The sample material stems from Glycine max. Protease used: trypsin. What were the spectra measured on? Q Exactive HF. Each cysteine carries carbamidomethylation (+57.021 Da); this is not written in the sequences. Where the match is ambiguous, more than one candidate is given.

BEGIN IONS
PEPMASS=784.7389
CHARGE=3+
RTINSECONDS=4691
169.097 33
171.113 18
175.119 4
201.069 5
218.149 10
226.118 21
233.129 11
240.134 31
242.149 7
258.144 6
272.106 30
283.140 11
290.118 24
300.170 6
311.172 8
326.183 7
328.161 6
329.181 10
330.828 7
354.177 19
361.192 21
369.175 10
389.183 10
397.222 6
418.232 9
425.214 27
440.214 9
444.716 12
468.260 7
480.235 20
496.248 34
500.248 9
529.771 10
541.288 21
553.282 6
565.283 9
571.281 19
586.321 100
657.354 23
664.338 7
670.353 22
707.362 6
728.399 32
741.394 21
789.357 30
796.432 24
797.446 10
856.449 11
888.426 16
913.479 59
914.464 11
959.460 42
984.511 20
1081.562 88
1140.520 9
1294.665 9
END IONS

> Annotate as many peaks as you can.
| m/z | ion |
|---|---|
| 169.097 | internal-AP |
| 171.113 | internal-AV |
| 201.069 | b2-H2O |
| 218.149 | y2 |
| 226.118 | internal-PAG |
| 240.134 | internal-AAP |
| 242.149 | internal-AAV |
| 258.144 | internal-SAV |
| 272.106 | b3-H2O |
| 283.140 | internal-PAGG |
| 290.118 | b3 |
| 311.172 | internal-AAAP |
| 329.181 | y7++ |
| 354.177 | internal-PAGGA |
| 361.192 | a4 |
| 369.175 | internal-PAAE |
| 389.183 | b4 |
| 418.232 | y4 |
| 425.214 | internal-PAGGAA |
| 440.214 | internal-PAAEA |
| 541.288 | y13++ |
| 586.321 | y6 |
| 657.354 | y7 |
| 728.399 | y8 |
| 789.357 | b10 |
| 856.449 | y10 |
| 888.426 | b11 |
| 913.479 | y11 |
| 959.460 | b12 |
| 984.511 | y12 |
| 1081.562 | y13 |
| 1294.665 | y16 |

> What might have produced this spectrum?
MSAVSGGGAAVAVAAAPAGGAAAPAAEAK [confident]